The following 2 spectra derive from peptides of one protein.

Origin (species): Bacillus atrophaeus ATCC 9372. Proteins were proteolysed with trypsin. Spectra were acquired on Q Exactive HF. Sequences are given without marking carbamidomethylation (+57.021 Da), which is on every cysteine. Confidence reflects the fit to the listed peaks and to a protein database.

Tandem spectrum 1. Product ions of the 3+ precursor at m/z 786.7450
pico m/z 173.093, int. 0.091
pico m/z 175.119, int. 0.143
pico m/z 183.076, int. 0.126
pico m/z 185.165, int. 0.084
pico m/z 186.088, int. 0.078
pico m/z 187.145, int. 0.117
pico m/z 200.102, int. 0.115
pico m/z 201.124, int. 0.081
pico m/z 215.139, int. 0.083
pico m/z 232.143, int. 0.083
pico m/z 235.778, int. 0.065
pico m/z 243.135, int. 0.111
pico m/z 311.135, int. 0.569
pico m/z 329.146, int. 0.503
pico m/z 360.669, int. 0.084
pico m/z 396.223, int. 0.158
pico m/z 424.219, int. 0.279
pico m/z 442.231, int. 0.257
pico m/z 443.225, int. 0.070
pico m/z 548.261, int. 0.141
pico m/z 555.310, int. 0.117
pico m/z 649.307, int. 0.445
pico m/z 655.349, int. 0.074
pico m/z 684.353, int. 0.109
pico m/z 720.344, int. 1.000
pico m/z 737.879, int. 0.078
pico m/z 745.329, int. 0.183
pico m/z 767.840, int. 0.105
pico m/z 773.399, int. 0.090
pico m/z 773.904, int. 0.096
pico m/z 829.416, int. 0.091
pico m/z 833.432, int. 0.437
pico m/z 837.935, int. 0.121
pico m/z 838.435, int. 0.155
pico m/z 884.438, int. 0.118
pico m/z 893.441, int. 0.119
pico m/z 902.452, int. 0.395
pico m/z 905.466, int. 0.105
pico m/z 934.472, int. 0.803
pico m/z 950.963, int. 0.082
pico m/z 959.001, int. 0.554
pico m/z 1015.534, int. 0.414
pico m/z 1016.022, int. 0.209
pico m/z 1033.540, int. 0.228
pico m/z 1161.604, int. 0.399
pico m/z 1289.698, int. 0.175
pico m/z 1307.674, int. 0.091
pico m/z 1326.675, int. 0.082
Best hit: EAQIIEEAGQKGAVTIATNMAGR
How sure: high
Peaks accounted for:
y7 720.344
y9 934.472
b3-H2O 311.135
y19++ 959.001
b3 329.146
y6 649.307
y8 833.432
y20++ 1015.534
y12 1161.604
y18++ 902.452
b4-H2O 424.219
b4 442.231
y10 1033.540
y13 1289.698
y17++ isotope 838.435
y1 175.119
y5 548.261
b2-H2O 183.076
y17++ 837.935
y18-H2O++ 893.441
b8 884.438
b5 555.310
TI-CO internal 187.145
AQ internal 200.102
IE internal 243.135
b6 684.353
y16++ isotope 773.904
b13-H2O 1307.674
a2 173.093
y17-NH3++ 829.416
y16++ 773.399
TI internal 215.139
y2 232.143
VT internal 201.124
GQ internal 186.088

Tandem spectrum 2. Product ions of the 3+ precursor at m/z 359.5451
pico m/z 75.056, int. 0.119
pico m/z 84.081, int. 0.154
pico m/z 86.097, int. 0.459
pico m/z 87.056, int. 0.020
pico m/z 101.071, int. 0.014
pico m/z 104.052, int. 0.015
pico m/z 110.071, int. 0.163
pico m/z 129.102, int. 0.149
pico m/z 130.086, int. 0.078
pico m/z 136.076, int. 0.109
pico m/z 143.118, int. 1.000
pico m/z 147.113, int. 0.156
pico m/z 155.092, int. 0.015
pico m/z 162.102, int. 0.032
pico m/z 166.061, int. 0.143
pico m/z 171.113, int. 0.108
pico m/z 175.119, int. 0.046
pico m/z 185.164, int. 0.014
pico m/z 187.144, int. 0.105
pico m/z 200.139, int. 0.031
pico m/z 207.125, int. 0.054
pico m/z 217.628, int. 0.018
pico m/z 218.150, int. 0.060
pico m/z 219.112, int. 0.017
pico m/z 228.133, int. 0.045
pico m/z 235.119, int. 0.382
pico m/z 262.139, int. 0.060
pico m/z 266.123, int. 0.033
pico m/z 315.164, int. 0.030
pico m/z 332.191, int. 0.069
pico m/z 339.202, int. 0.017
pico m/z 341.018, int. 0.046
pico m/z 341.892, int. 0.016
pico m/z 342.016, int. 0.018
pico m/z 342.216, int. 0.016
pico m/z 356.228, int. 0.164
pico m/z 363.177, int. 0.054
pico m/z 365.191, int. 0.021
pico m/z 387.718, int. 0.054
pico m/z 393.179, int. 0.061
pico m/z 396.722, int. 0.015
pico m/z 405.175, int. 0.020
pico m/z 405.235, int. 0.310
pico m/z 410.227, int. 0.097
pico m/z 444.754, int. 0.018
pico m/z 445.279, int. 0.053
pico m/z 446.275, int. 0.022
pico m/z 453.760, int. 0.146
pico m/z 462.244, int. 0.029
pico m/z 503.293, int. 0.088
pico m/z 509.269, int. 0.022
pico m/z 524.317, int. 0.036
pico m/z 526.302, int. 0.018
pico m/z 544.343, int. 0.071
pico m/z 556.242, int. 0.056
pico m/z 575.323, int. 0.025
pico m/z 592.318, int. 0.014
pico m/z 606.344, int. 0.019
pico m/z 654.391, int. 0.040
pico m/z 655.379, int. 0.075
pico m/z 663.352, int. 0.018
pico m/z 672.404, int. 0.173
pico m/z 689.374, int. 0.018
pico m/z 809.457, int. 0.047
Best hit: GIPHQVLNAK
How sure: high
Peaks accounted for:
a2 143.118
imm. L/I 86.097
PH internal 235.119
y7++ 405.235
y6 672.404
imm. H 110.071
y1 147.113
imm. K-NH3 84.081
y1-H2O 129.102
y8++ 453.760
b2 171.113
y1-NH3 130.086
y6-NH3 655.379
y5 544.343
y3 332.191
y2 218.150
PHQ internal 363.177
PH-CO internal 207.125
y4 445.279
y7 809.457
QV internal 228.133
HQ internal 266.123
y2-H2O 200.139
y3-NH3 315.164
PHQV internal 462.244
HQV internal 365.191
imm. N 87.056
PHQVLN internal 689.374
y7-NH3++ 396.722
imm. Q 101.071
Likely also present: KGIGPAYMDK (3+, m/z 360.52): y2 262.139, b4 356.228, y3 393.179, b6 524.317, y4 556.242

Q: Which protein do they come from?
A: Protein translocase subunit SecA (secA, A0ABM5M1H7).

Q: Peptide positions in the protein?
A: GIPHQVLNAK (453-462), EAQIIEEAGQKGAVTIATNMAGR (467-489).

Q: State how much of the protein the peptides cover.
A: Out of 841 residues, 33; that is 4%.